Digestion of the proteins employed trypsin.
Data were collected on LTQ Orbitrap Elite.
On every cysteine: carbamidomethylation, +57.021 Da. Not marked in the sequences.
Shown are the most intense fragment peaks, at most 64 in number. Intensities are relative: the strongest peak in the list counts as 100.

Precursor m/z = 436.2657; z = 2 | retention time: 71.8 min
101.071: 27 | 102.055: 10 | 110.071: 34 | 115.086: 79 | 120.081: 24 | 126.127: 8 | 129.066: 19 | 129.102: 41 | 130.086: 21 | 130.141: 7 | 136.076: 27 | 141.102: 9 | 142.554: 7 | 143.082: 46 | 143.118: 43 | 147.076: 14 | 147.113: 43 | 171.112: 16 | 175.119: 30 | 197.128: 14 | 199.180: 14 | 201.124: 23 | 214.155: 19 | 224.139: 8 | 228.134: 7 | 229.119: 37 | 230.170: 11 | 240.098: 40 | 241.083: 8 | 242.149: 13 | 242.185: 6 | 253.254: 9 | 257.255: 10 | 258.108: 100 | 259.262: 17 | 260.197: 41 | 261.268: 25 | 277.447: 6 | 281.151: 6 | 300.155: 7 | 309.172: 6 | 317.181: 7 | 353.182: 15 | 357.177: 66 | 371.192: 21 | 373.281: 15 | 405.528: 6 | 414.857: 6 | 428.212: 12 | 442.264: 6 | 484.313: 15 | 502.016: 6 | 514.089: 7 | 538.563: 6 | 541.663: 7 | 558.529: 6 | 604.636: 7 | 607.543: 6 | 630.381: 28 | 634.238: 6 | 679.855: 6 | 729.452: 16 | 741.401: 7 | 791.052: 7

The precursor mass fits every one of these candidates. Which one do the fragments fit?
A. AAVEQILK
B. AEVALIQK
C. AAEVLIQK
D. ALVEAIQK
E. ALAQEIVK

AAVEQILK, candidate A. Looking at matched b and y ions, we get 8 for A, 3 for B, 4 for C, 1 for D and 1 for E.

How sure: high
Matched peaks: 101.071 -> Q immonium | 102.055 -> E immonium | 115.086 -> a2 | 129.102 -> y1-18 | 130.086 -> y1-17 | 143.082 -> b2 | 147.113 -> y1 | 214.155 -> a3 | 224.139 -> b3-18 | 242.149 -> b3 | 242.185 -> y2-18 | 260.197 -> y2 | 300.155 -> AVE internal | 353.182 -> b4-18 | 357.177 -> VEQ internal | 371.192 -> b4 | 373.281 -> y3 | 428.212 -> AVEQ internal | 484.313 -> y4-17 | 630.381 -> y5 | 729.452 -> y6